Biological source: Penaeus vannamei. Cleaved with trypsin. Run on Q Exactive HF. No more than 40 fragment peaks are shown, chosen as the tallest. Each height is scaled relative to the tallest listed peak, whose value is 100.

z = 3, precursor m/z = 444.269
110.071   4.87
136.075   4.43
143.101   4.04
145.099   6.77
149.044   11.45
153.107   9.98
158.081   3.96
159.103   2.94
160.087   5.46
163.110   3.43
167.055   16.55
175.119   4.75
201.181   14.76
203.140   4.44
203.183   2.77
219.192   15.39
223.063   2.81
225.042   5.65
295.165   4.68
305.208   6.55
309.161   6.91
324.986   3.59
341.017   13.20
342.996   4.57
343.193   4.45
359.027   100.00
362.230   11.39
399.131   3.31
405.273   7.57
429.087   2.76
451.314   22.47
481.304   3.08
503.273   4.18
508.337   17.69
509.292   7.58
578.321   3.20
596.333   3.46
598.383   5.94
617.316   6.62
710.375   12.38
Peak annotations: 451.314 -> y1; 508.337 -> y2; 710.375 -> b4; 362.230 -> b1; 509.292 -> b2; 305.208 -> tag ion; 596.333 -> b3; 578.321 -> b3-H2O; 481.304 -> a2
Proposed sequence: (+304.21)-GFSNLGK(+304.21) 98%
Modified residues: an iTRAQ 8-plex tag on the N-terminus and an iTRAQ 8-plex tag on K7; Molecular formula: C46[13C]14H99N15[15N]2O16; Cleavages seen: 6 of 6; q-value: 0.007; Neutral mass: 1329.785 Da; Order taken from the database: none